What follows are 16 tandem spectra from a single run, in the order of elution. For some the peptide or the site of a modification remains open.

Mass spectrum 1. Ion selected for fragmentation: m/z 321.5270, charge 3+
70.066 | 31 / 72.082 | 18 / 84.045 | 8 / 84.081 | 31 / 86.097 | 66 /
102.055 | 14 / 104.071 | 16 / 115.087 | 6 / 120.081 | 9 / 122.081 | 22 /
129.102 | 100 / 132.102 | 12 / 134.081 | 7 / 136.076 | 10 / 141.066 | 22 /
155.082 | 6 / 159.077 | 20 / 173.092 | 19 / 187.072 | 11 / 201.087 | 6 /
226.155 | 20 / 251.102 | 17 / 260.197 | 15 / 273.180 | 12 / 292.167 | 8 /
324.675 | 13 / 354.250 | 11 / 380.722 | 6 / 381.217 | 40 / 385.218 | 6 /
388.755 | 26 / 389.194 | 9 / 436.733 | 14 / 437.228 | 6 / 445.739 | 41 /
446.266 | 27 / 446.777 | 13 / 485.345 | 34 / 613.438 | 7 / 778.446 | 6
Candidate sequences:
1) ADYKPKKI (confidence 0.99)
Modified residues: none; Theoretical neutral mass: 961.5597 Da; Species: Homo sapiens; Precursor neutral mass: 961.559 Da
Identified fragments:
m/z 132.102: y(1)
m/z 260.197: y(2)
m/z 485.345: y(4)
m/z 613.438: y(5)
m/z 388.755: y(6)(2+)
m/z 446.266: y(7)(2+)
m/z 187.072: b(2)
m/z 159.077: a(2)
m/z 354.250: internal-KPK
m/z 70.066: immonium P
m/z 84.081: immonium K-17
m/z 86.097: immonium L/I
m/z 136.076: immonium Y

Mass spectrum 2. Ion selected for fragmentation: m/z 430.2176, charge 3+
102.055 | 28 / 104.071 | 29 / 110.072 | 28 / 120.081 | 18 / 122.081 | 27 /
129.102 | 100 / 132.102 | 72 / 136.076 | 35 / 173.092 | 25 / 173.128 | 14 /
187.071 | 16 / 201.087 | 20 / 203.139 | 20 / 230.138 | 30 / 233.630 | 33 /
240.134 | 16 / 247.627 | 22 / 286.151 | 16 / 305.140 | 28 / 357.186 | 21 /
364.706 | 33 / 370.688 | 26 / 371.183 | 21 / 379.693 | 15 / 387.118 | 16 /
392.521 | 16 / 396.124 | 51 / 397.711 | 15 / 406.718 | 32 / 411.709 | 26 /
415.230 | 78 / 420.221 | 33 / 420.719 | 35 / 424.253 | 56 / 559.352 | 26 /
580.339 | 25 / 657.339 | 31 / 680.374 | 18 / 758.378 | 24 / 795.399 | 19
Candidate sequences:
1) REAHDAFRSSL (confidence 0.90)
Modified residues: none; Theoretical neutral mass: 1287.6320 Da; Species: Homo sapiens; Precursor neutral mass: 1287.631 Da
Identified fragments:
m/z 132.102: y(1)
m/z 680.374: y(6)
m/z 795.399: y(7)
m/z 286.151: b(2)
m/z 357.186: b(3)
m/z 247.627: b(4)(2+)
m/z 305.140: b(5)(2+)
m/z 102.055: immonium E
m/z 110.072: immonium H
m/z 120.081: immonium F

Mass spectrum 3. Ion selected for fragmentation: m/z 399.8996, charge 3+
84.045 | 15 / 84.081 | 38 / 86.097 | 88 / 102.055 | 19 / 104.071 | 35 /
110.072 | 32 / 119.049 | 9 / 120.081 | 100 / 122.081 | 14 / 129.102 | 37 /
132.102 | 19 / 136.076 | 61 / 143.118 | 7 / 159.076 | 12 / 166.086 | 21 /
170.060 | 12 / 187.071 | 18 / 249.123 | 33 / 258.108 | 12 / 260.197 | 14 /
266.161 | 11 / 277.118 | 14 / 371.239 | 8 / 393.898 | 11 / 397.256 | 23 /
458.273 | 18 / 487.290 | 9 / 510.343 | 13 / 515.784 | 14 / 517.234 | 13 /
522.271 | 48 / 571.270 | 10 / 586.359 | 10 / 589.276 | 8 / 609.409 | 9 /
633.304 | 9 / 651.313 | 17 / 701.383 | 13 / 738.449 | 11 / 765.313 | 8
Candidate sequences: none found
Precursor neutral mass: 1196.677 Da

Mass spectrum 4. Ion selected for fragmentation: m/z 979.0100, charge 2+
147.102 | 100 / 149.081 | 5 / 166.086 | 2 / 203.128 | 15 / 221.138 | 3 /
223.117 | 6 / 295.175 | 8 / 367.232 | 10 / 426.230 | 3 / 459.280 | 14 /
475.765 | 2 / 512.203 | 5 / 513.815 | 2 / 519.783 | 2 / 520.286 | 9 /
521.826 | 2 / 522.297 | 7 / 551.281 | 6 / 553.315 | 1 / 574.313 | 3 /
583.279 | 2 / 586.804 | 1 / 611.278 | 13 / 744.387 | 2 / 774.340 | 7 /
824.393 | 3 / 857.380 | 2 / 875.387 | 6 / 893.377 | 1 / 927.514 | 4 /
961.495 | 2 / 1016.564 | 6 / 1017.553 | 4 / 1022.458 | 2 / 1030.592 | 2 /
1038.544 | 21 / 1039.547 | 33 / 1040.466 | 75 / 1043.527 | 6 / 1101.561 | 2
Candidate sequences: unassigned
Precursor neutral mass: 1956.005 Da

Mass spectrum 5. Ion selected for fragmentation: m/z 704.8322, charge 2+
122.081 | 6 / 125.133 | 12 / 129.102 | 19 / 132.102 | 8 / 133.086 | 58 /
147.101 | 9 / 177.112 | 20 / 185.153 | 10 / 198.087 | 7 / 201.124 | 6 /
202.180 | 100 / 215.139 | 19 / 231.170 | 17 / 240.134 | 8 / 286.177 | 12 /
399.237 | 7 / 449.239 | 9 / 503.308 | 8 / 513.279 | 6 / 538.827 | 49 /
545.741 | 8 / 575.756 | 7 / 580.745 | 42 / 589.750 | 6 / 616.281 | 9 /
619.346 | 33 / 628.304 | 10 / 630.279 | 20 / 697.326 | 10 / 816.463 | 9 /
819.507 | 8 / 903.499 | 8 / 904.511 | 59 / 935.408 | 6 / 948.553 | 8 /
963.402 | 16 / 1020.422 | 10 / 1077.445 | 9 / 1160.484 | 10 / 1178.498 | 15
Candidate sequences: none found
Precursor neutral mass: 1407.650 Da

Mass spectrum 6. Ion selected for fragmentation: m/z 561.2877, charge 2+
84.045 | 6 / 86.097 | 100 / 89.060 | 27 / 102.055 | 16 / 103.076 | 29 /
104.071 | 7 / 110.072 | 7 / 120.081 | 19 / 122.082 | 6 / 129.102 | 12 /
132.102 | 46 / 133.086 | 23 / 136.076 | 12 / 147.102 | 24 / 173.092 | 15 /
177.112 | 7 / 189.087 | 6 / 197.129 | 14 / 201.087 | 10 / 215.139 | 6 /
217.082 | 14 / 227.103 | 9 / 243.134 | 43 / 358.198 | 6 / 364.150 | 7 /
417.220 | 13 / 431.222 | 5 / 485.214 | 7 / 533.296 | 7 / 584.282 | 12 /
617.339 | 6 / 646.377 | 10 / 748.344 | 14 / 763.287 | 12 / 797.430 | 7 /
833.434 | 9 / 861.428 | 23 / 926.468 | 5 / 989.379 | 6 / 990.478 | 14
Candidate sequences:
1) AEM[Oxidation]RPFIEI (confidence 0.80)
Precursor neutral mass: 1120.561 Da
Identified fragments:
m/z 132.102: y(1)
m/z 201.087: b(2)
m/z 748.344: b(6)
m/z 861.428: b(7)
m/z 431.222: b(7)(2+)
m/z 990.478: b(8)
m/z 243.134: y(2)-18
m/z 797.430: b(7)-64
m/z 926.468: b(8)-64
m/z 173.092: a(2)
m/z 833.434: a(7)
m/z 84.045: immonium E-18
m/z 86.097: immonium L/I
m/z 102.055: immonium E
m/z 120.081: immonium F

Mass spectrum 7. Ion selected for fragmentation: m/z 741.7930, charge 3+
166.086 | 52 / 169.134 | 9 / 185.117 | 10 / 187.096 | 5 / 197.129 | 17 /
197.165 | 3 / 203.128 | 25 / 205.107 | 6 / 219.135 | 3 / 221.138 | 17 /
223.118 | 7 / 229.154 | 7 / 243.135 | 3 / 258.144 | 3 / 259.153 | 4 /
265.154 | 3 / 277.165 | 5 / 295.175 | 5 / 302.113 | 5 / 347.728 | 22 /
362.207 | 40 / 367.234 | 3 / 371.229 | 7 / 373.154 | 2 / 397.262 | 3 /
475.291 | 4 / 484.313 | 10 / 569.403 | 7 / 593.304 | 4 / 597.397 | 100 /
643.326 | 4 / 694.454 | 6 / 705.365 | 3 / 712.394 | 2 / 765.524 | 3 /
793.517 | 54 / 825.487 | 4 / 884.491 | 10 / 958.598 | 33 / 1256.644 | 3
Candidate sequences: unidentified
Precursor neutral mass: 2222.357 Da

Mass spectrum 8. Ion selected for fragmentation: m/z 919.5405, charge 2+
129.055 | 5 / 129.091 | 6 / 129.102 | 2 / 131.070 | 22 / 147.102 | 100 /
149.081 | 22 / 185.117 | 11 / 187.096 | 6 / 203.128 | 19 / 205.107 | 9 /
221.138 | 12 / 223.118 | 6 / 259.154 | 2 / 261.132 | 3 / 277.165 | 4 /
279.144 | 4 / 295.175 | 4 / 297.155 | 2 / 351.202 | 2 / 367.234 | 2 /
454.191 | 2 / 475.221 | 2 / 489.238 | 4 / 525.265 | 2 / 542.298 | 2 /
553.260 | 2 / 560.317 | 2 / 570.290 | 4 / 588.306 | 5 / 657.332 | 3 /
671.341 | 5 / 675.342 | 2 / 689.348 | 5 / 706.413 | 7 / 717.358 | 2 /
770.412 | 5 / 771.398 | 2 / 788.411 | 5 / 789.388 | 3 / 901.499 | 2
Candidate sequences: not identified
Precursor neutral mass: 1837.066 Da

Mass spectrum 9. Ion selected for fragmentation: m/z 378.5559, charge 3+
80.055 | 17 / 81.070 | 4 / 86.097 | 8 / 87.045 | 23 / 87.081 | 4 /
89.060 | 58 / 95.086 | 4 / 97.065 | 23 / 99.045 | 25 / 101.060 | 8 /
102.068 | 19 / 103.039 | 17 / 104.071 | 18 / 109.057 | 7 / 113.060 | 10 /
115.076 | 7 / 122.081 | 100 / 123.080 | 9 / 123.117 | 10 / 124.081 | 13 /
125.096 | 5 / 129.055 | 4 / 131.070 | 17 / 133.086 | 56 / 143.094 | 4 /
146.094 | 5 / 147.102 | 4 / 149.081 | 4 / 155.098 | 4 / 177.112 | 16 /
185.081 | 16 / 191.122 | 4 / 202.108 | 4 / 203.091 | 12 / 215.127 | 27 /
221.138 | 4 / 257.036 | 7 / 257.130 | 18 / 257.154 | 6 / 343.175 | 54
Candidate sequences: no confident match
Precursor neutral mass: 1132.646 Da

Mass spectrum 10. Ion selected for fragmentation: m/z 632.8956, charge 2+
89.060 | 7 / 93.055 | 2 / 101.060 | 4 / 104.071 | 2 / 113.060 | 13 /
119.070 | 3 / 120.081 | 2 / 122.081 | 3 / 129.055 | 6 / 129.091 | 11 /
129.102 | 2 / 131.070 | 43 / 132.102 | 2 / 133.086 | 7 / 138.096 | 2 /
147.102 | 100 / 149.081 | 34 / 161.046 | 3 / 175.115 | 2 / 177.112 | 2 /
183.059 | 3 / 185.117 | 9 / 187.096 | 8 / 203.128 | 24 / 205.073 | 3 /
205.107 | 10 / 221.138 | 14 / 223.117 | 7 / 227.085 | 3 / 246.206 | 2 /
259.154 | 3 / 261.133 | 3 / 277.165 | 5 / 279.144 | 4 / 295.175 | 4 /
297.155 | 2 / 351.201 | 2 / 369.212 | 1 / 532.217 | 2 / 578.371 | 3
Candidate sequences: no peptide assigned
Precursor neutral mass: 1263.777 Da

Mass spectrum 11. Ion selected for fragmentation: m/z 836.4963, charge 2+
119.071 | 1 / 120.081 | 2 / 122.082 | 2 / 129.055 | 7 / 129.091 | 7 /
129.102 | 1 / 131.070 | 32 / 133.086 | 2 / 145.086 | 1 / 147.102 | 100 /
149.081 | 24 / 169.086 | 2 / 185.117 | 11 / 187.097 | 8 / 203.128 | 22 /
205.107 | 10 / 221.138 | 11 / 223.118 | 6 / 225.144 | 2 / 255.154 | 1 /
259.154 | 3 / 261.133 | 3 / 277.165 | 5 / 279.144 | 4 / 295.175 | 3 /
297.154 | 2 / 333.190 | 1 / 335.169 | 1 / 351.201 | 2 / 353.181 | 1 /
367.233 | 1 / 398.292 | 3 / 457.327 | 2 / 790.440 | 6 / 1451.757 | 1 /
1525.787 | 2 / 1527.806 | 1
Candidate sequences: no confident match
Precursor neutral mass: 1670.978 Da

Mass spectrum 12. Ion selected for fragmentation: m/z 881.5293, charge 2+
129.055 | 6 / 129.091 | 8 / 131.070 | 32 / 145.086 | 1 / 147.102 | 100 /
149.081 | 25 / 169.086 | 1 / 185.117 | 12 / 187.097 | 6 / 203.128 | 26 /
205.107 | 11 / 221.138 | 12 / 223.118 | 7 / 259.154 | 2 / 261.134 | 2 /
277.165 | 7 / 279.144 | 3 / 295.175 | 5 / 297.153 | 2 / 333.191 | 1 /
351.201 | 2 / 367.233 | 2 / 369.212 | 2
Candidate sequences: unidentified
Precursor neutral mass: 1761.044 Da

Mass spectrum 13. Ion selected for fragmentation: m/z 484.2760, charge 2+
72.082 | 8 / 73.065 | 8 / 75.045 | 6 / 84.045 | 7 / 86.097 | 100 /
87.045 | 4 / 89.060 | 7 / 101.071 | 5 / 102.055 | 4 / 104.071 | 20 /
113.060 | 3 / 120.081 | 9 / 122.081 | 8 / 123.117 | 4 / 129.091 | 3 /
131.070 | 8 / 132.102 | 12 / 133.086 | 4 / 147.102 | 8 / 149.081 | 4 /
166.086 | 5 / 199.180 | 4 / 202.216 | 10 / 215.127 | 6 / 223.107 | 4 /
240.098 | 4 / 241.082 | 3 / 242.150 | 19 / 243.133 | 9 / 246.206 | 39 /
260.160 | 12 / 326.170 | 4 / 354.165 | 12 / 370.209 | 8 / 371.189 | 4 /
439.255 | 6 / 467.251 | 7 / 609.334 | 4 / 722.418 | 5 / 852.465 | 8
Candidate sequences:
1) [Gln->pyro-Glu]-QELLLQQI (confidence 0.55)
2) [Gln->pyro-Glu]-QELILQQI (confidence 0.35)
The I/L forms fit the peaks equally well.
Precursor neutral mass: 966.537 Da
Identified fragments (top candidate):
m/z 132.102: y(1)
m/z 260.160: y(2)
m/z 241.082: b(2)
m/z 354.165: b(3)
m/z 467.251: b(4)
m/z 242.150: y(2)-18
m/z 243.133: y(2)-17
m/z 370.209: y(3)-18
m/z 371.189: y(3)-17
m/z 84.045: a(1)
m/z 326.170: a(3)
m/z 439.255: a(4)
m/z 86.097: immonium L/I
m/z 101.071: immonium Q
m/z 102.055: immonium E

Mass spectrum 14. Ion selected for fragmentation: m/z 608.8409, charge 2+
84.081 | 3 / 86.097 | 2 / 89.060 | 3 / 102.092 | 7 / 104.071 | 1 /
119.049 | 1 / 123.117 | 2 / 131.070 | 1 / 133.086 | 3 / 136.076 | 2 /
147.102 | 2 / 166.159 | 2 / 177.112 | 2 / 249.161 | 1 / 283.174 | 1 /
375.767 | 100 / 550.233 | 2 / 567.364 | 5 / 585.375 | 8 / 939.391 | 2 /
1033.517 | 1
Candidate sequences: no confident match
Precursor neutral mass: 1215.667 Da

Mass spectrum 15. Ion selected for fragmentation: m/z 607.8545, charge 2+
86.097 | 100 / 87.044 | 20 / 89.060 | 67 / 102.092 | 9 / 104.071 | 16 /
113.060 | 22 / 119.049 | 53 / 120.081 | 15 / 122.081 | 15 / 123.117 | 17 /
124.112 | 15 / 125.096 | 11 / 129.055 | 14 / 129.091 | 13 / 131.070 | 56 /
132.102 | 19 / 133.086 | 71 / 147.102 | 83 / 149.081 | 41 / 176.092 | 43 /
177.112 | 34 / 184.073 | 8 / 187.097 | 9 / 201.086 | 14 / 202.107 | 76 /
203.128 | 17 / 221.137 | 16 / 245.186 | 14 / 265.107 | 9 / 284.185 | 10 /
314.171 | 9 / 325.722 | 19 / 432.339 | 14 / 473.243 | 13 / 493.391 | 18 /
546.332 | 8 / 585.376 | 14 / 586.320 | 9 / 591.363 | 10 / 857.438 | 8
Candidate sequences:
1) AEIAPFVEILL (confidence 0.75)
Precursor neutral mass: 1213.694 Da
Identified fragments:
m/z 132.102: y(1)
m/z 245.186: y(2)
m/z 201.086: b(2)
m/z 314.171: b(3)
m/z 857.438: b(8)
m/z 86.097: immonium L/I
m/z 120.081: immonium F

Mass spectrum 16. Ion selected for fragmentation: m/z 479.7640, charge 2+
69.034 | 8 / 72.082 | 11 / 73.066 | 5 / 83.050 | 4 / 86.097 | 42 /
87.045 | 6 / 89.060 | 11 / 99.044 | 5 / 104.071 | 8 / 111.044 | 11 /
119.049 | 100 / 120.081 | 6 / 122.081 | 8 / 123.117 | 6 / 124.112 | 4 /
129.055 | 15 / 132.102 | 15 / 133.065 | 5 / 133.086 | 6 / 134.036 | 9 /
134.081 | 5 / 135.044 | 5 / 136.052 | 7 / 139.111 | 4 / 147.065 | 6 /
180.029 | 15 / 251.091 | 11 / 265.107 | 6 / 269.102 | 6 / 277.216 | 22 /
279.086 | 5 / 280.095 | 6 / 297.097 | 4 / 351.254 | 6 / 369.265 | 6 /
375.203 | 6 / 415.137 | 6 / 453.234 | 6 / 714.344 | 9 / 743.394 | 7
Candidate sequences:
1) [Gln->pyro-Glu]-QEVINFLL (confidence 0.30)
Precursor neutral mass: 957.513 Da
Identified fragments:
m/z 132.102: y(1)
m/z 453.234: b(4)
m/z 714.344: b(6)
m/z 375.203: internal-INF
m/z 72.082: immonium V
m/z 86.097: immonium L/I
m/z 120.081: immonium F

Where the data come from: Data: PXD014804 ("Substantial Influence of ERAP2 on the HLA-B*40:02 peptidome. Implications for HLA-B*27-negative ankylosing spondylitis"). In terms of species, the sample is from Homo sapiens. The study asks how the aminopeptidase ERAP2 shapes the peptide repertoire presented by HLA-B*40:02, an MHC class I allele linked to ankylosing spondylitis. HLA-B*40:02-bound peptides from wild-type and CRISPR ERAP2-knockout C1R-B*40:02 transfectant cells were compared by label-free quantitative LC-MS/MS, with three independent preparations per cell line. Conditions of this sample: strain: HMy2.C1R transfected with HLA-B*40:02; material: B lymphoblastoid cells; extract: HLA class I-bound peptides (W6/32 immunoaffinity, acid elution). Data were acquired on peptides that had not been treated with a protease. Acquired on Q Exactive with HCD.